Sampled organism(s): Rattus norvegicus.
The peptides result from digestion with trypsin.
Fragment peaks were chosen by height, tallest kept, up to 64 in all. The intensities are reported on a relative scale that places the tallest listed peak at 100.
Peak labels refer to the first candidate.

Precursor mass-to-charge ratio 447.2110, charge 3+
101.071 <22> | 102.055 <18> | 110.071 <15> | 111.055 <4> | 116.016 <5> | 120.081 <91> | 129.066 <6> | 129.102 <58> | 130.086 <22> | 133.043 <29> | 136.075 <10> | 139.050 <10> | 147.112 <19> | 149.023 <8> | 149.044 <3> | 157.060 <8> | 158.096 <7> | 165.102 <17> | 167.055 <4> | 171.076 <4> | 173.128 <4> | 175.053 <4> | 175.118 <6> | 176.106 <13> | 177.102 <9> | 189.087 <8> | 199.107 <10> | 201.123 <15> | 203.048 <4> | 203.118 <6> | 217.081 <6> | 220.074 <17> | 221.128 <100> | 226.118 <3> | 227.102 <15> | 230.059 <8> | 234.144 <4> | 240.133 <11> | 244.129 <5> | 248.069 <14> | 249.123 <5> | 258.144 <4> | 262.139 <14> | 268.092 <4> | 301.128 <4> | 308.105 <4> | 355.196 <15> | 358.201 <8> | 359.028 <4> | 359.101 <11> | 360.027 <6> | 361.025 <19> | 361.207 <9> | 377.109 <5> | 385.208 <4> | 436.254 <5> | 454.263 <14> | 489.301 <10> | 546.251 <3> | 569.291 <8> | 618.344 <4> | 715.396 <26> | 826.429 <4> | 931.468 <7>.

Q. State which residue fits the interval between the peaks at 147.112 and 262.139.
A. The difference is 115.027, which corresponds to aspartate (D), residue mass 115.027.

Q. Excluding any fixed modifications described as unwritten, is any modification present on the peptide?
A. Yes, modified as follows: carbamidomethylation on C3.

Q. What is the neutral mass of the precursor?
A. 1338.611 Da, obtained as 3 × (m/z − 1.00728).

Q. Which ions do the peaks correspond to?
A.
102.055  imm(E)
120.081  imm(F)
129.102  y1-H2O
130.086  y1-NH3
133.043  imm(C(cam))
147.112  y1
189.087  SE-CO internal
199.107  EP-CO internal
217.081  SE internal
220.074  C[+57.0215]S-CO internal
221.128  a2
227.102  EP internal
230.059  C[+57.0215]S-H2O internal
240.133  EK-H2O internal
244.129  y2-H2O
248.069  C[+57.0215]S internal
249.123  b2
258.144  EK internal
262.139  y2
308.105  FC[+57.0215] internal
355.196  PEK internal
358.201  y6++
359.101  C[+57.0215]SE-H2O internal
361.207  y3
377.109  C[+57.0215]SE internal
454.263  PEKV internal
489.301  y4
546.251  y9++
569.291  PEKVD internal
618.344  y5
715.396  y6
826.429  y7-H2O
931.468  y8

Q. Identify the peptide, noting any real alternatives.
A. {"TFC[+57.0215]SEPEKVDK": 0.99}